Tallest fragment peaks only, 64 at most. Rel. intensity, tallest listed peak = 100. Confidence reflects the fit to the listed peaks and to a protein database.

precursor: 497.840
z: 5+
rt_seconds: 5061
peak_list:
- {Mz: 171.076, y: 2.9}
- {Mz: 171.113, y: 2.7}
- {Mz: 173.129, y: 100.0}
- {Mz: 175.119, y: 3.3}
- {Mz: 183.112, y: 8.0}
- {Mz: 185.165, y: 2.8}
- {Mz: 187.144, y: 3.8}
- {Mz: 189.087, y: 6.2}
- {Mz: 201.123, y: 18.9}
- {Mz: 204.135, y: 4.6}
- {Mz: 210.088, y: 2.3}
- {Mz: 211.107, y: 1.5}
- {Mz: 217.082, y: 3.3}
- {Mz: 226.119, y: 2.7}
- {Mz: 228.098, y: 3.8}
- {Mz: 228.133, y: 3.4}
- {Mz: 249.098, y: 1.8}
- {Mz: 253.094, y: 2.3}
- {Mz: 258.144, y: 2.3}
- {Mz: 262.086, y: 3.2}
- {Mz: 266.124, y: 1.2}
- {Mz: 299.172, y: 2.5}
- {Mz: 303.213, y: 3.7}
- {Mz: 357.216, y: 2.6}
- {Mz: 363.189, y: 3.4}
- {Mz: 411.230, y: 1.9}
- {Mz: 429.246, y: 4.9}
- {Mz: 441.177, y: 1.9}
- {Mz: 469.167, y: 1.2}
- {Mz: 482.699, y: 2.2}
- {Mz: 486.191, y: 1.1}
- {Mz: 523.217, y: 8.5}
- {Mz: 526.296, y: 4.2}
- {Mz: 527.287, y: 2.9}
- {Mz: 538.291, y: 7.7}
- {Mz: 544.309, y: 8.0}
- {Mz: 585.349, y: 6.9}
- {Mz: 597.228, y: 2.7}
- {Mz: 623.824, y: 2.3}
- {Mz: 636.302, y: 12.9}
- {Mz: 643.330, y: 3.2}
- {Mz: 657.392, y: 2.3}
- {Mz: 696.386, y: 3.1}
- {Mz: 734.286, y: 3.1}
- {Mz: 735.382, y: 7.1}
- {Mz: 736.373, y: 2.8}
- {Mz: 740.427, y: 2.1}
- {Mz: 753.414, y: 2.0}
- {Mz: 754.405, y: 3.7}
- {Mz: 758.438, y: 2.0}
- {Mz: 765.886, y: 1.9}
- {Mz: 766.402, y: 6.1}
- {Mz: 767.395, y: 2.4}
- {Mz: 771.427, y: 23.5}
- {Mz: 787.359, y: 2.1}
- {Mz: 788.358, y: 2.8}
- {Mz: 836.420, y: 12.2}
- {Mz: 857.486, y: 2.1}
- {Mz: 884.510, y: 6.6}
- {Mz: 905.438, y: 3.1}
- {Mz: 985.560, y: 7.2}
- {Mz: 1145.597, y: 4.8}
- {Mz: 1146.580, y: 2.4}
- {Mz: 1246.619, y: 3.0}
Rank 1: SLGTSEDHQHFTC(cam)TIWRPQGK
Assignment confidence: 99%
PTMs: carbamidomethylation on C13; Share of listed intensity explained: 59%; Backbone bonds with an ion: 11 of 20; Species: Homo sapiens
Matched peaks: 171.076 int. TS-H2O; 171.113 int. LG; 173.129 a2; 183.112 b2-H2O; 189.087 int. TS; 201.123 b2; 204.135 y2; 217.082 int. SE; 226.119 int. PQ; 253.094 int. DH; 258.144 b3; 262.086 int. TC(cam); 266.124 int. HQ; 429.246 y4; 469.167 int. SEDH; 585.349 y5; 623.824 y10++; 754.405 y6-NH3; 765.886 y12++; 771.427 y6; 884.510 y7; 985.560 y8; 1145.597 y9
Likely also present: KITNSLTVLC(cam)SEK (3+, m/z 498.27): 363.189 y3; 523.217 y4; 544.309 b5; 636.302 y5; 657.392 b6; 758.438 b7; 836.420 y7

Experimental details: Material from Homo sapiens was analysed. Sample details: material: cell line; strain: JHOS4. Fragmentation was carried out by HCD.